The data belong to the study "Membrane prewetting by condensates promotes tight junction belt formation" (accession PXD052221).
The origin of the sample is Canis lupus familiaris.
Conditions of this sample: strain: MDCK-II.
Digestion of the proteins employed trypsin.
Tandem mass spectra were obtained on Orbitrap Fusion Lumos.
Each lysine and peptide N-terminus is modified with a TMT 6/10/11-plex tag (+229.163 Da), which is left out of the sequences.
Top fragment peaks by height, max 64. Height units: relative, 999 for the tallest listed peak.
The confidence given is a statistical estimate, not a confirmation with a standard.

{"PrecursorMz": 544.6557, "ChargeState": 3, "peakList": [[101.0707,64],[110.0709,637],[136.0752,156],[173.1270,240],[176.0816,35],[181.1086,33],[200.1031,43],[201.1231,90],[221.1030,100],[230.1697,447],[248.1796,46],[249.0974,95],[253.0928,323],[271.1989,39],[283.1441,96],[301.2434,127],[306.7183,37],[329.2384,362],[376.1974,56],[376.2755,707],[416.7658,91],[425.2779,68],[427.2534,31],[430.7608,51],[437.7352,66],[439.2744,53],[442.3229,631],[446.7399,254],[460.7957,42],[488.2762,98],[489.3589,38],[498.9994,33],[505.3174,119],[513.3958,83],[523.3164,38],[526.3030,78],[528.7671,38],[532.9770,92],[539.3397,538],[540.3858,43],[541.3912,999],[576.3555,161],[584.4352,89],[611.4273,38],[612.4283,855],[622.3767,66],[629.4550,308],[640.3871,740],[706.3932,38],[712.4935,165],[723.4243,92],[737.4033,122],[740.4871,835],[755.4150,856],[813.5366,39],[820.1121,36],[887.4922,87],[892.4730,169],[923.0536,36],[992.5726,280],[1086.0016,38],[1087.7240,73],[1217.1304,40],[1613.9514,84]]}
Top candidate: VLVAQHDTYK 0.99
Modifications: only the fixed ones | Molecular formula: C69[13C]8H124N16[15N]2O20 | Monoisotopic mass: 1630.9448 Da | Error: +0.3 ppm | Neutral mass: 1630.945 Da | Residues whose order the peaks leave open: none
Peak annotations: y(1) +K (376.2755) | y(2) +Y (539.3397) | y(3) +T (640.3871) | y(4) +D (755.4150) | y(5) +H (892.4730) | y(5)++ (446.7399) | b(1) +V (329.2384) | b(2) +L (442.3229) | b(3) +V (541.3912) | b(4) +A (612.4283) | b(5) +Q (740.4871) | b(6)++ +H (439.2744) | b(7) +D (992.5726) | y(3)-H2O (622.3767) | y(4)-H2O (737.4033) | y(5)-H2O++ (437.7352) | b(6)-NH3++ (430.7608) | b(7)-NH3++ (488.2762) | a(1) (301.2434) | a(3) (513.3958) | a(4) (584.4352) | a(5) (712.4935) | AQ internal (200.1031) | HD internal (253.0928) | immonium Q (101.0707) | immonium H (110.0709) | immonium Y (136.0752) | tag ion (230.1697)